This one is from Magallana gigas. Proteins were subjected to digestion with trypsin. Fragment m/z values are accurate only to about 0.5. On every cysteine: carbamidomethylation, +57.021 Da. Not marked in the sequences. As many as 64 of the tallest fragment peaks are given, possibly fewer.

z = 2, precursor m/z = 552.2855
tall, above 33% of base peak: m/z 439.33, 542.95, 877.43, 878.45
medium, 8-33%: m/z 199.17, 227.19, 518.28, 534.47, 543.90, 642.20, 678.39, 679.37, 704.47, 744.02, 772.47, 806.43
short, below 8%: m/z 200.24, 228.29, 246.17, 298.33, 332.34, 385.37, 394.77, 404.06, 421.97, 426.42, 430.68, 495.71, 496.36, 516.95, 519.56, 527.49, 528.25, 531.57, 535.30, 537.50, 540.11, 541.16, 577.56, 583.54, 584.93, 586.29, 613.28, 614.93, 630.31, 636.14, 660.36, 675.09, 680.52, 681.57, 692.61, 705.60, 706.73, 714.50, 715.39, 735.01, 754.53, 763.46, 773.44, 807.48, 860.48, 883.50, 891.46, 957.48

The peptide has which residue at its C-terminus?
Lysine [K].

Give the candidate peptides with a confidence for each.
LIAQCWNAK - confident, 99%

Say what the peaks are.
877.43 (y7), 878.45 (y7 isotope), 542.95 (prec-H2O 2+), 439.33 (y7 2+), 772.47 (b6), 678.39 (y5), 199.17 (a2), 227.19 (b2), 806.43 (y6), 518.28 (y4), 332.34 (y3), 586.29 (b5), 807.48 (y6 isotope), 426.42 (b4), 298.33 (b3), 860.48 (y7-NH3), 957.48 (b8), 660.36 (y5-H2O), 773.44 (b6 isotope)

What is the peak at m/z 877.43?
The peak at m/z 877.43 is y7: the last 7 residues (AQCWNAK), charge 1+.

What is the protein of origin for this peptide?
Guanylate cyclase (A0A8W8KCE0), residues 1398 to 1406; number of other genes with the same peptide: 1.

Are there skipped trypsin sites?
There are none.